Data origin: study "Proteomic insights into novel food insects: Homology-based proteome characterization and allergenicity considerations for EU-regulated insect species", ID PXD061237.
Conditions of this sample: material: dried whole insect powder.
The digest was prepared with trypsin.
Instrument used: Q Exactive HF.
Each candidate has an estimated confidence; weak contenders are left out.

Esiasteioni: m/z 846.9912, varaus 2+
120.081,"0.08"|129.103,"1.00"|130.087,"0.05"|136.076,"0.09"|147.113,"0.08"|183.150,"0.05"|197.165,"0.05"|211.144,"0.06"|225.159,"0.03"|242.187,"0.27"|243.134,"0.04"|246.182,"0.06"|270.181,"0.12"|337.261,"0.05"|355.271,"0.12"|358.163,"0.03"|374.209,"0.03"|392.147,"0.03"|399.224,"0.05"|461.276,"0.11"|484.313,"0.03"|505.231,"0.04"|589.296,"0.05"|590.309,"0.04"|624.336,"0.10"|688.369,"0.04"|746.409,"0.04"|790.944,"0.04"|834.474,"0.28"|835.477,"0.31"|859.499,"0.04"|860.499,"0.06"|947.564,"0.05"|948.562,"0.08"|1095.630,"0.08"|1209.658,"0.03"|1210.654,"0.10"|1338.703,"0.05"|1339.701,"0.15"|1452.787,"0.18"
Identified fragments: 147.113 (y1) | 246.182 (y2) | 461.276 (y4) | 624.336 (y5) | 834.474 (y7) | 947.564 (y8) | 1209.658 (y10) | 1338.703 (y11) | 242.187 (b2) | 355.271 (b3) | 484.313 (b4) | 746.409 (b6) | 859.499 (b7) | 129.103 (y1-H2O) | 130.087 (y1-NH3) | 225.159 (b2-NH3) | 337.261 (b3-H2O) | 358.163 (int(IED)) | 374.209 (int(PIY)) | 392.147 (int(EDF)) | 505.231 (int(IEDF)) | 589.296 (int(PIYSQ)) | 688.369 (int(PIYSQV)) | 120.081 (Imm-F) | 136.076 (Imm-Y)
Leading candidate: LKIEDFLPIYSQVK (0.99)
Modified residues: none
Molecular formula: C81H129N17O22
Monoisotopic mass: 1691.9498 Da
Error: +10.6 ppm
Bonds covered: 9 of 13
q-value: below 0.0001
Residues the ladder does not order: L1-K2, D5-F6, P8-I9, S11-Q12